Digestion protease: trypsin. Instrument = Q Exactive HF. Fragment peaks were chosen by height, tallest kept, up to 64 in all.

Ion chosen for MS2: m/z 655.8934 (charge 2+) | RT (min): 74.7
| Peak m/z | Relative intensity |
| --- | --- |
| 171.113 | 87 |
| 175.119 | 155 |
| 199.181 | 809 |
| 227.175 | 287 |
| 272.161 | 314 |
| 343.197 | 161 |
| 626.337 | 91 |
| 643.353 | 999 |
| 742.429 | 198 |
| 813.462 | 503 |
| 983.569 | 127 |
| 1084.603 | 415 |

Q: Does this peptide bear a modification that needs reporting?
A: No.

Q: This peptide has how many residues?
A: Length: 13 residues.

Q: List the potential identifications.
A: IITGLAVPTNVGR [99%]

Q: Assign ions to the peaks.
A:
175.119 → y1
643.353 → y6
742.429 → y7
813.462 → y8
983.569 → y10
1084.603 → y11
227.175 → b2
626.337 → y6-NH3
199.181 → a2
171.113 → int GL
272.161 → int ITG
343.197 → int TGLA

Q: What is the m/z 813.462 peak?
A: m/z 813.462 is identified as y8, representing the last 8 residues (AVPTNVGR), charge 1+.